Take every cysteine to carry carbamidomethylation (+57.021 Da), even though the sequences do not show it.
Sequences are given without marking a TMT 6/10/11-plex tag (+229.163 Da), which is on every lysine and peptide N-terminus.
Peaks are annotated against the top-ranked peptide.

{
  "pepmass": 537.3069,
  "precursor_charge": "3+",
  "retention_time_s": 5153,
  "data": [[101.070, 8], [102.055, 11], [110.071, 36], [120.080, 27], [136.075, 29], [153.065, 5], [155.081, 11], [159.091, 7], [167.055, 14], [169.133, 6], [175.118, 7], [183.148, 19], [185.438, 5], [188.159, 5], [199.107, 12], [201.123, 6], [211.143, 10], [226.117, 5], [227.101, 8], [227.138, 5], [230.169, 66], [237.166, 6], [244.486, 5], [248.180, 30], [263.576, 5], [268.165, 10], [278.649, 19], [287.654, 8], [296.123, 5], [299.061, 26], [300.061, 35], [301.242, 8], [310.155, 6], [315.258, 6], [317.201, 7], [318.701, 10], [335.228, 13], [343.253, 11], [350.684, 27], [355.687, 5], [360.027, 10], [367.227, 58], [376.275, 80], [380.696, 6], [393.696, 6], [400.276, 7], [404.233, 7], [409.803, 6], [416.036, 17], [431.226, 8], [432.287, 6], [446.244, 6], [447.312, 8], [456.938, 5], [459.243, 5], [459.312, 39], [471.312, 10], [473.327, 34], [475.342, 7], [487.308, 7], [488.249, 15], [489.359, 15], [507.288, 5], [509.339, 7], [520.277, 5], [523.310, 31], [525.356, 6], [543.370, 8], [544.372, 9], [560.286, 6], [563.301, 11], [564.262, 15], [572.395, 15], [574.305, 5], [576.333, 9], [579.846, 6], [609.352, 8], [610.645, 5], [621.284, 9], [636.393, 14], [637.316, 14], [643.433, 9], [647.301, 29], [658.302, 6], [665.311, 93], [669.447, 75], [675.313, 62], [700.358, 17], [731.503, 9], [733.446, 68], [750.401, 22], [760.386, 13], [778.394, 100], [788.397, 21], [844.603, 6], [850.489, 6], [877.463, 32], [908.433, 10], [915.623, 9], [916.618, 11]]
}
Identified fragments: 376.28 = y1+; 523.31 = y2+; 636.39 = y3+; 318.70 = y3++; 733.45 = y4+; 367.23 = y4++; 317.20 = b1+; 404.23 = b2+; 564.26 = b3+; 665.31 = b4+; 778.39 = b5+; 877.46 = b6+; 459.31 = y2-CH4SO+; 572.40 = y3-CH4SO+; 669.45 = y4-CH4SO+; 335.23 = y4-CH4SO++; 647.30 = b4-H2O+; 760.39 = b5-H2O+; 637.32 = a4+; 750.40 = a5+; 230.17 = whole tag
Interpretation: SSCTIVPLM[+15.9949]K (secure, 99%)
PTMs: oxidation on M9; Monoisotopic mass: 1608.8985 Da; Precursor mass error: +0.2 ppm; Bonds covered: 9 of 9; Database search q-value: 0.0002; Neutral mass: 1608.899 Da; Residues the ladder does not order: none

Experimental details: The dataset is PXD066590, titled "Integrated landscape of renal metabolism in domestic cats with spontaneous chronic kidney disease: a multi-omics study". Sample source (organism): Felis catus. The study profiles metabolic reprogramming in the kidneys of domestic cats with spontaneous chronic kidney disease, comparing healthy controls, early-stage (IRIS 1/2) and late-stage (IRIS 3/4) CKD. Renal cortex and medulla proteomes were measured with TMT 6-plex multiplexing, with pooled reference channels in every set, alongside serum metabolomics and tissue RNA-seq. Sample details: material: kidney cortex. The proteins underwent trypsin digestion. Spectra from Orbitrap Fusion Lumos.